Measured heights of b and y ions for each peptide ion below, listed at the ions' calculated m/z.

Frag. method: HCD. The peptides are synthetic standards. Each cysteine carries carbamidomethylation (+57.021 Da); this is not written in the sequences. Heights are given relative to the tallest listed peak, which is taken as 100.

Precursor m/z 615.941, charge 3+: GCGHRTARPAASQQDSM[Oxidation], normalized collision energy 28
[
166.053; 49% <y1+>
253.085; 27% <y2+>
368.112; 8% <y3+>
568.281; 10% <b11++>
589.267; 10% <y11++>
611.797; 9% <b12++>
675.826; 37% <b13++>
739.855; 38% <b14++>
797.369; 100% <b15++>
840.885; 32% <b16++>
]

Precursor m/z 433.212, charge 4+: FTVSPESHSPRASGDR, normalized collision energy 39
[
175.119; 100% <y1+>
249.123; 22% <b2+>
357.176; 6% <y10+++>
379.699; 10% <y7++>
423.215; 21% <y8++>
432.541; 13% <y12+++>
432.883; 8% <b12+++>
491.744; 26% <y9++>
505.237; 13% <y5+>
535.251; 60% <b10++>
535.260; 60% <y10++>
599.782; 48% <y11++>
648.308; 33% <y12++>
648.820; 19% <b12++>
691.824; 28% <y13++>
692.336; 17% <b13++>
741.358; 16% <y14++>
778.360; 32% <b15++>
]

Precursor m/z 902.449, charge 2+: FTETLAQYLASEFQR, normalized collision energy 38
[
175.119; 38% <y1+>
249.123; 31% <b2+>
303.178; 12% <y2+>
378.166; 8% <b3+>
450.246; 32% <y3+>
479.214; 7% <b4+>
579.289; 13% <y4+>
666.321; 35% <y5+>
737.358; 49% <y6+>
850.442; 59% <y7+>
1013.505; 63% <y8+>
1141.564; 53% <y9+>
1212.601; 100% <y10+>
1325.685; 28% <y11+>
1426.733; 17% <y12+>
1555.775; 12% <y13+>
]

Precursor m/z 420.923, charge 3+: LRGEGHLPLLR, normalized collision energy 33
[
175.119; 13% <y1+>
249.674; 15% <y4++>
270.192; 1% <b2+>
288.203; 5% <y2+>
306.216; 1% <y5++>
325.672; 37% <b6++>
327.214; 1% <b3+>
374.745; 1% <y6++>
382.214; 3% <b7++>
401.287; 9% <y3+>
430.741; 1% <b8++>
456.257; 4% <b4+>
487.283; 1% <b9++>
498.340; 100% <y4+>
513.278; 20% <b5+>
611.424; 9% <y5+>
650.337; 42% <b6+>
763.421; 3% <b7+>
]

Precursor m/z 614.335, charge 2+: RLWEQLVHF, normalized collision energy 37
[
166.086; 15% <y1+>
270.192; 3% <b2+>
293.161; 2% <b4++>
303.145; 92% <y2+>
357.190; 4% <b5++>
402.214; 4% <y3+>
456.272; 9% <b3+>
585.314; 28% <b4+>
713.373; 77% <b5+>
772.399; 2% <y6+>
826.457; 100% <b6+>
925.525; 96% <b7+>
1062.584; 2% <b8+>
]

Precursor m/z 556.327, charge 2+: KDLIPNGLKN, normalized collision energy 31
[
133.061; 28% <y1+>
244.129; 31% <b2+>
261.156; 23% <y2+>
357.213; 34% <b3+>
470.297; 43% <b4+>
642.357; 100% <y6+>
738.414; 13% <b7+>
755.441; 9% <y7+>
851.499; 25% <b8+>
868.525; 12% <y8+>
983.552; 17% <y9+>
]

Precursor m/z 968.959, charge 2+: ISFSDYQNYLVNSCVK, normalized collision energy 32
[
147.113; 10% <y1+>
201.123; 24% <b2+>
246.181; 10% <y2+>
348.192; 3% <b3+>
406.212; 21% <y3+>
435.224; 5% <b4+>
493.244; 43% <y4+>
550.251; 9% <b5+>
607.287; 100% <y5+>
694.337; 1% <y11++>
706.355; 64% <y6+>
713.314; 4% <b6+>
819.439; 57% <y7+>
841.373; 2% <b7+>
955.416; 3% <b8+>
982.503; 34% <y8+>
1096.546; 45% <y9+>
1118.479; 4% <b9+>
1224.604; 24% <y10+>
1231.563; 1% <b10+>
1330.631; 1% <b11+>
1387.667; 16% <y11+>
1502.694; 11% <y12+>
1589.726; 12% <y13+>
1736.795; 2% <y14+>
1823.827; 2% <y15+>
]

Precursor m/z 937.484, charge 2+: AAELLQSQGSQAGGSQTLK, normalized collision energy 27
[
143.081; 16% <b2+>
147.113; 10% <y1+>
260.197; 9% <y2+>
272.124; 54% <b3+>
361.245; 14% <y3+>
385.208; 73% <b4+>
489.303; 6% <y4+>
498.292; 49% <b5+>
576.335; 7% <y5+>
626.351; 25% <b6+>
633.357; 13% <y6+>
688.842; 9% <y14++>
690.378; 43% <y7+>
713.383; 16% <b7+>
745.384; 14% <y15++>
761.415; 35% <y8+>
801.926; 8% <y16++>
841.441; 10% <b8+>
866.447; 3% <y17++>
889.474; 13% <y9+>
898.463; 6% <b9+>
976.506; 19% <y10+>
985.495; 4% <b10+>
1033.527; 75% <y11+>
1113.553; 3% <b11+>
1161.586; 33% <y12+>
1184.591; 9% <b12+>
1241.612; 2% <b13+>
1248.618; 100% <y13+>
1376.676; 59% <y14+>
1489.760; 22% <y15+>
1602.845; 2% <y16+>
]

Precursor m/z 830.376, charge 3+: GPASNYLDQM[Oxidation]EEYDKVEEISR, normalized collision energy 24
[
155.081; 52% <b2+>
175.119; 4% <y1+>
226.119; 48% <b3+>
262.151; 6% <y2+>
313.151; 28% <b4+>
375.235; 8% <y3+>
427.194; 15% <b5+>
430.745; 16% <y7++>
488.259; 5% <y8++>
504.278; 8% <y4+>
569.791; 12% <y9++>
590.257; 13% <b6+>
633.320; 17% <y5+>
634.312; 12% <y10++>
698.833; 7% <y11++>
703.341; 7% <b7+>
732.389; 13% <y6+>
772.351; 12% <y12++>
818.368; 19% <b8+>
836.380; 33% <y13++>
860.484; 8% <y7+>
893.894; 77% <y14++>
928.904; 2% <b16++>
946.427; 2% <b9+>
950.436; 100% <y15++>
975.511; 5% <y8+>
993.425; 1% <b17++>
1031.967; 68% <y16++>
1088.989; 50% <y17++>
1093.462; 1% <b10+>
1114.489; 1% <b19++>
1132.505; 72% <y18++>
1138.574; 6% <y9+>
1168.023; 45% <y19++>
1222.505; 2% <b11+>
1267.616; 2% <y10+>
1351.547; 2% <b12+>
1396.659; 2% <y11+>
1514.610; 1% <b13+>
1543.694; 1% <y12+>
1629.637; 2% <b14+>
]

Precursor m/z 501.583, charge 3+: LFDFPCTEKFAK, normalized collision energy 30
[
147.113; 6% <y1+>
218.150; 3% <y2+>
261.160; 7% <b2+>
362.205; 1% <y6++>
365.218; 3% <y3+>
376.187; 4% <b3+>
442.221; 3% <y7++>
490.747; 100% <y8++>
493.313; 4% <y4+>
523.255; 1% <b4+>
564.281; 26% <y9++>
569.766; 1% <b9++>
621.795; 16% <y10++>
695.329; 13% <y11++>
723.404; 8% <y6+>
883.434; 10% <y7+>
980.487; 31% <y8+>
1127.555; 1% <y9+>
1242.582; 1% <y10+>
]

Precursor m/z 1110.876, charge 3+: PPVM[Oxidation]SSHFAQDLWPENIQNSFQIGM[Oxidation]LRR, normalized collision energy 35
[
175.119; 68% <y1+>
195.113; 29% <b2+>
294.181; 36% <b3+>
441.217; 25% <b4+>
485.726; 10% <b9++>
528.249; 9% <b5+>
549.755; 11% <b10++>
607.269; 100% <b11++>
615.281; 9% <b6+>
663.811; 31% <b12++>
752.340; 21% <b7+>
796.920; 12% <y13++>
899.408; 16% <b8+>
909.968; 36% <y15++>
970.445; 23% <b9+>
1059.549; 44% <y17++>
1181.092; 17% <y19++>
1213.531; 17% <b11+>
1216.611; 28% <y20++>
1290.145; 20% <y21++>
1358.674; 14% <y22++>
1512.694; 19% <b13+>
]

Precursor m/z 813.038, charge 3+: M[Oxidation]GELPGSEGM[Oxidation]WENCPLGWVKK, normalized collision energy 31
[
147.113; 23% <y1+>
205.064; 64% <b2+>
275.208; 12% <y2+>
334.107; 89% <b3+>
374.276; 10% <y3+>
447.191; 15% <b4+>
551.297; 5% <y9++>
560.355; 12% <y4+>
617.377; 10% <y5+>
827.514; 18% <y7+>
947.435; 11% <y16++>
995.961; 100% <y17++>
1052.503; 20% <y18++>
1101.587; 14% <y9+>
1145.535; 5% <y20++>
1230.630; 6% <y10+>
1620.766; 5% <y13+>
]